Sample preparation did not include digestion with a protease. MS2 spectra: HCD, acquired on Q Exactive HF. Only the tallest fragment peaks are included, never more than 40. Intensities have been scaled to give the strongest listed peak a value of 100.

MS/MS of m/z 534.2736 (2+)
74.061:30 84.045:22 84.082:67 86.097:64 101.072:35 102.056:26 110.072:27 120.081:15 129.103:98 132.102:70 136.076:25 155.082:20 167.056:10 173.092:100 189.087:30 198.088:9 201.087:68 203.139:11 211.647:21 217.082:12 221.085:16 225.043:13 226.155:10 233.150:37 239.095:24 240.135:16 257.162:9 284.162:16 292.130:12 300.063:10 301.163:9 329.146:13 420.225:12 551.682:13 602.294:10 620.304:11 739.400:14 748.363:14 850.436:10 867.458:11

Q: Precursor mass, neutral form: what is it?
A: Subtract 1.00728 from the m/z and multiply the result by 2: 1066.533 Da.

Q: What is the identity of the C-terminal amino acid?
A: Leucine or isoleucine, i.e. L/I.

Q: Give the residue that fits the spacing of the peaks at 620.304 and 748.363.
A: Between the peaks lies a gap of 128.059, matching glutamine (Q), for which the residue mass is 128.059.

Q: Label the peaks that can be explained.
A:
132.102,y_1 +L
233.150,y_2 +T
739.400,y_6
867.458,y_7 +Q
201.087,b_2 +AE
329.146,b_3 +Q
620.304,b_5 +KY
748.363,b_6 +Q
850.436,y_7-NH3
602.294,b_5-H2O
173.092,a_2
189.087,int(ST)
257.162,int(QK)
292.130,int(YQ)
420.225,int(QKY)
74.061,imm T
84.045,imm E-H2O
84.082,imm K-NH3
86.097,imm L/I
101.072,imm Q
102.056,imm E
136.076,imm Y

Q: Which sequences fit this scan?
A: AEQKYQSTL - confident